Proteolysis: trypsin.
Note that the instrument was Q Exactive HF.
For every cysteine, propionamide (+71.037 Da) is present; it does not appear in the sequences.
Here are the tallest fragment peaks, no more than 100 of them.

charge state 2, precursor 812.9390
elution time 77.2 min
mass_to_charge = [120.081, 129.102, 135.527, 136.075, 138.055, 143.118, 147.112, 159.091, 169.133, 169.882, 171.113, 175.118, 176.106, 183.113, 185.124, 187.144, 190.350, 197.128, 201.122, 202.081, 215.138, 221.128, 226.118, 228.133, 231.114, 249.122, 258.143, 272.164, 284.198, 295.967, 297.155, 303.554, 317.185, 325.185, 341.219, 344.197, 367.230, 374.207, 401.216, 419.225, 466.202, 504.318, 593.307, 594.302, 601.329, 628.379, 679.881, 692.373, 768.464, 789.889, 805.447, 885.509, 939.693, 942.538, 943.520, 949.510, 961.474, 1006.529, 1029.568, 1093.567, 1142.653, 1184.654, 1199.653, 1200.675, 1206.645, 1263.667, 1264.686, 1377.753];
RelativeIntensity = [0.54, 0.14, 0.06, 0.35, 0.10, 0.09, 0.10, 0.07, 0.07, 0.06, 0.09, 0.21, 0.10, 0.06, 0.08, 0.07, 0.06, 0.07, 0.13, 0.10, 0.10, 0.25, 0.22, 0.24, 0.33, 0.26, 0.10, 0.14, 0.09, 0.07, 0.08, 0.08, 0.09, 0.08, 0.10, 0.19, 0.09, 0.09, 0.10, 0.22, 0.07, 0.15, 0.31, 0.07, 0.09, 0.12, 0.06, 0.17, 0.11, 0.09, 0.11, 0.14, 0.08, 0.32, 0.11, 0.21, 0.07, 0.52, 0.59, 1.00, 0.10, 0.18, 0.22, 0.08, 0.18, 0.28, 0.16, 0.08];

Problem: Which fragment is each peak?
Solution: y(1) +R at 175.118 | y(5) at 593.307 | y(6) +V at 692.373 | y(9) +GSL at 949.510 | y(10) +G at 1006.529 | y(11) +S at 1093.567 | y(12) +L at 1206.645 | y(13) +G at 1263.667 | b(2) +FT at 249.122 | b(4) +LG at 419.225 | y(6)-64 at 628.379 | y(9)-64 at 885.509 | y(10)-64 at 942.538 | y(11)-64 at 1029.568 | y(12)-64 at 1142.653 | b(2)-18 at 231.114 | b(3)-18 at 344.197 | b(4)-18 at 401.216 | b(6)-18 at 601.329 | a(2) at 221.128 | internal LG-28 at 143.118 | internal LG at 171.113 | internal LS-18 at 183.113 | internal TL-28 at 187.144 | internal TL-18 at 197.128 | internal LS at 201.122 | internal SGG at 202.081 | internal TL at 215.138 | internal GLS at 258.143 | internal LGL at 284.198 | F immonium at 120.081

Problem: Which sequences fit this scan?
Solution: FTLGLSGGSLVSM(+15.99)LAR
Confidence in the match: 0.99

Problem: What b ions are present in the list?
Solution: b2 and b4.

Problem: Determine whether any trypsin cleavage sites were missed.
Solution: Count: 0.

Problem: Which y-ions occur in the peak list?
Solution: y1, y5, y6, y9, y10, y11, y12 and y13.